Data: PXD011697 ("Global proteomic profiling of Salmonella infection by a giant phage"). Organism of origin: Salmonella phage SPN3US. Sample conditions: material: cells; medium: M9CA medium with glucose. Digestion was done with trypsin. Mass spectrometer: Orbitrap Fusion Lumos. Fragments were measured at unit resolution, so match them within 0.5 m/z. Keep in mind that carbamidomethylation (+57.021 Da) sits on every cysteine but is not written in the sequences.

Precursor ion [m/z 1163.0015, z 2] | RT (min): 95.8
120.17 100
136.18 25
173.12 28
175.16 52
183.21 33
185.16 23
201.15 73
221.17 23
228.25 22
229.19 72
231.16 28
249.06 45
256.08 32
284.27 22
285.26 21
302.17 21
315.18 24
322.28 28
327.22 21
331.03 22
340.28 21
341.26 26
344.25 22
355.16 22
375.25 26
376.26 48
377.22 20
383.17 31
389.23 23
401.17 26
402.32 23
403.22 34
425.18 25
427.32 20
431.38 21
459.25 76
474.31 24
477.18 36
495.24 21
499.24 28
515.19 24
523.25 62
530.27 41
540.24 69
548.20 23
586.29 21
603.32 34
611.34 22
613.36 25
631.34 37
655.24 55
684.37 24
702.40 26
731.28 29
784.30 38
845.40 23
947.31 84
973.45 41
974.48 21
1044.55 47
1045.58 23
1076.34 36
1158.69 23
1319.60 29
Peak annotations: 175.16 -> y1+, 322.28 -> y2+, 540.24 -> y3+, 655.24 -> y4+, 784.30 -> y5+, 947.31 -> y6+, 1076.34 -> y7+, 1319.60 -> y10+, 229.19 -> b2+, 376.26 -> b3+, 477.18 -> b4+, 548.20 -> b5+, 459.25 -> b4-H2O+, 530.27 -> b5-H2O+, 631.34 -> b6-H2O+, 702.40 -> b7-H2O+, 201.15 -> a2+, 120.17 -> immonium F, 136.18 -> immonium Y
Rank 1: DLFTATAGDNGVSEYEDW[Dioxidation]FR
Match probability: 0.90
Modifications: dioxidation on W18
Molecular formula: C102H141N25O38
Calculated monoisotopic mass: 2323.9869 Da
Precursor mass error: +0.7 ppm
Explained intensity: 44%
Bonds covered: 12 of 19
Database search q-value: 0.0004
Taxon: Salmonella phage
Precursor neutral mass: 2323.988 Da
Stretches of unproven order: D1-L2, T6-N10, G11-S13